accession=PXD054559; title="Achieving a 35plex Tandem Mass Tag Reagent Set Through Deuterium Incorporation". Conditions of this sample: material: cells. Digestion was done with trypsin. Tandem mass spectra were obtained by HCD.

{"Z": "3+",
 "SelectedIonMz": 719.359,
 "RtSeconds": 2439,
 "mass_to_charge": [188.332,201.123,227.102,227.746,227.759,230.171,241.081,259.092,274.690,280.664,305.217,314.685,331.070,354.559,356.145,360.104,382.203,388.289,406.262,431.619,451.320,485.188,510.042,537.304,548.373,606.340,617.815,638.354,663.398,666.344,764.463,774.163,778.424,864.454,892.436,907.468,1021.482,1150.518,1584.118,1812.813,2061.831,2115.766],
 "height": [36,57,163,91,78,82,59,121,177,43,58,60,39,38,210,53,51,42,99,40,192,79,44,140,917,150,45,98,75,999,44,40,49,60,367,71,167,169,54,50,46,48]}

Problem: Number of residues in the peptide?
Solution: Its length is 13 residues.

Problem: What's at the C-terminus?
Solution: Residue: lysine (K).

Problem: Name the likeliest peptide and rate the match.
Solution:
* [TMTpro]-TMEPEEEVEDDPK[TMTpro] (prob. 99%)

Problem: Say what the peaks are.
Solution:
227.10  int(EP)
241.08  int(EE-H2O)
259.09  int(EE)
274.69  y2 2+
305.22  intact tag
356.15  int(EPE)
360.10  int(EDD)
406.26  b1
451.32  y1
485.19  int(EPEE)
537.30  b2
548.37  y2
638.35  a3
663.40  y3
666.34  b3
778.42  y4
892.44  b5
907.47  y5
1021.48  b6
1150.52  b7

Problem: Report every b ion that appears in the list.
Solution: b1, b2, b3, b5, b6 and b7.

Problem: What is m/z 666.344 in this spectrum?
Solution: The ion at m/z 666.344 is b3, corresponding to the first 3 residues (TME), charge 1+.

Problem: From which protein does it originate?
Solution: T-box transcription factor TBX3 (TBX3, O15119), residues 92 to 104.